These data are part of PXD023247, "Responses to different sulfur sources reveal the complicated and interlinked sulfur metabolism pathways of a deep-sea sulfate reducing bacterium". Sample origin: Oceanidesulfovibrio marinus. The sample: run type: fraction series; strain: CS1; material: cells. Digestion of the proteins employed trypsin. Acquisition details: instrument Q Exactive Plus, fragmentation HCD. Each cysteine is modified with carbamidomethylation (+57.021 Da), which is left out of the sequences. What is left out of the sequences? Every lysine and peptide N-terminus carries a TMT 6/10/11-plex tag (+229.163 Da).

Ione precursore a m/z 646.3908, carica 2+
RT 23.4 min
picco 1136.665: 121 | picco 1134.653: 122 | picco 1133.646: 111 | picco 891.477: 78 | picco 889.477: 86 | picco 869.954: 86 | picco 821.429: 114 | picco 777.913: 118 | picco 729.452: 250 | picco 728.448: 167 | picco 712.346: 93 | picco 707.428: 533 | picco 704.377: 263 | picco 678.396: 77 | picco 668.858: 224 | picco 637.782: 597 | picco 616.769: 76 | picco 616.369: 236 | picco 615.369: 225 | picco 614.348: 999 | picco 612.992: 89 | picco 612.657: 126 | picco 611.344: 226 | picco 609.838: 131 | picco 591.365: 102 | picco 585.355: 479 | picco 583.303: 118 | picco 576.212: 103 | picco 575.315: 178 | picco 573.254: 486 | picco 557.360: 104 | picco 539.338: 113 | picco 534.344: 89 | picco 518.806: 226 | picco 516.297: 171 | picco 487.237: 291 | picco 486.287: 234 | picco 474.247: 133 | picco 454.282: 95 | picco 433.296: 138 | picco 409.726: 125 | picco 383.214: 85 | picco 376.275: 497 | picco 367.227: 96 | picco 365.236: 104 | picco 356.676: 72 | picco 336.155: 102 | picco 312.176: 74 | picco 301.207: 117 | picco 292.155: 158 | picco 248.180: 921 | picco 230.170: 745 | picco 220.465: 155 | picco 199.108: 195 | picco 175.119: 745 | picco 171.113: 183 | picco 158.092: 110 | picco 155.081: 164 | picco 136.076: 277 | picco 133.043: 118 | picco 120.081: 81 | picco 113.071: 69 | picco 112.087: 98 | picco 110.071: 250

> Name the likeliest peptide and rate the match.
{"AGGAVPAYK": 0.99}

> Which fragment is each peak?
376.275 y1
539.338 y2
707.428 y4
301.207 b1
486.287 b4
585.355 b5
557.360 a5
136.076 immonium Y
230.170 intact tag

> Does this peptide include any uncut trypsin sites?
No missed sites.

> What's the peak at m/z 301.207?
The ion observed at m/z 301.207 is b1. It represents the first residue (A), charge 1+.